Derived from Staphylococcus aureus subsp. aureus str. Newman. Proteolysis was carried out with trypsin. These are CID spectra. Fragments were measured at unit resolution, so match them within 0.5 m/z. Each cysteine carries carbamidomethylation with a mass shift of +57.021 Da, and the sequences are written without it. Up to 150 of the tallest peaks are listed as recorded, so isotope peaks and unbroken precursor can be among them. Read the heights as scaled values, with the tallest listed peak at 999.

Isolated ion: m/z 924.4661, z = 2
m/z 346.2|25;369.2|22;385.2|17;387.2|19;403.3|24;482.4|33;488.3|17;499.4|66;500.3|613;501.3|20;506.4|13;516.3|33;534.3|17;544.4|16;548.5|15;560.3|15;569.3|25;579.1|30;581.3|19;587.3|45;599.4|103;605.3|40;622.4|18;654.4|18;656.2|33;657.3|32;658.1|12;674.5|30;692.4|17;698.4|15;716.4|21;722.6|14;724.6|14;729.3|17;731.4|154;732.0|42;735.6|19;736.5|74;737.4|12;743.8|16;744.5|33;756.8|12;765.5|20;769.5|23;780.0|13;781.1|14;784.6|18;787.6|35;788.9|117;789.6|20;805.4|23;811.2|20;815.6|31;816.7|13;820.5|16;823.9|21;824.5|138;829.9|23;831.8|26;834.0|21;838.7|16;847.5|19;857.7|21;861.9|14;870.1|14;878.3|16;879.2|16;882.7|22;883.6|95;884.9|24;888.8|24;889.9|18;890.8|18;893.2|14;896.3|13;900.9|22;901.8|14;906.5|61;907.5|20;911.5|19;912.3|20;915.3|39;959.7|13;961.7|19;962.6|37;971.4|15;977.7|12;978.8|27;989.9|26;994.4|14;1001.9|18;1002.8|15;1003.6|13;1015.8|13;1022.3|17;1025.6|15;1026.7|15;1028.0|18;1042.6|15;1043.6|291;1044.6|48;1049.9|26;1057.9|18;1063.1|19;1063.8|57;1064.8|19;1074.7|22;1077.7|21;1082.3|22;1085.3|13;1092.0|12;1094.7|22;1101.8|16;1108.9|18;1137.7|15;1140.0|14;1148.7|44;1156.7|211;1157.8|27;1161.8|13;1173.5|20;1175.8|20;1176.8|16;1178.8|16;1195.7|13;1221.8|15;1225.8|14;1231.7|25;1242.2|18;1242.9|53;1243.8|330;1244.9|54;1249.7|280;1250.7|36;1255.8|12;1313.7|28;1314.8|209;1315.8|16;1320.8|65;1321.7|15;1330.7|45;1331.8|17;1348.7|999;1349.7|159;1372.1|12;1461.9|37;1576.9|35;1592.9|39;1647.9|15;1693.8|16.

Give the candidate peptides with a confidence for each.
SLADFASLCFHVPFTK[Label:13C(6)15N(2)] [99%]

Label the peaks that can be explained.
y3: 403.3
y4: 500.3
y5: 599.4
y6: 736.5
y7: 883.6
y8: 1043.6
y9: 1156.7
y10: 1243.8
y11: 1314.8
y12: 1461.9
y12(2+): 731.4
y13: 1576.9
y13(2+): 788.9
y14(2+): 824.5
b6: 605.3
b8: 805.4
b11: 1249.7
b12: 1348.7
b14: 1592.9
y4-H2O: 482.4
b4-H2O: 369.2
b5-H2O: 516.3
b7-H2O: 674.5
b8-H2O: 787.6
b10-H2O: 1094.7
b11-H2O: 1231.7
b12-H2O: 1330.7
a12: 1320.8
y4 iso1: 501.3
y6 iso1: 737.4
y8 iso1: 1044.6
y9 iso1: 1157.8
y10 iso1: 1244.9
b11 iso1: 1250.7
y11 iso1: 1315.8
b12-H2O iso1: 1331.8
b12 iso1: 1349.7

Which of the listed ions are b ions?
b6, b8, b11, b12 and b14.

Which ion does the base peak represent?
The signal at m/z 1348.7 is annotated b12: the first 12 residues (SLADFASLCFHV), charge 1+.

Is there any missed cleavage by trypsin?
No missed sites.

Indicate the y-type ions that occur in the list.
y3, y4, y5, y6, y7, y8, y9, y10, y11, y12, y13 and y14.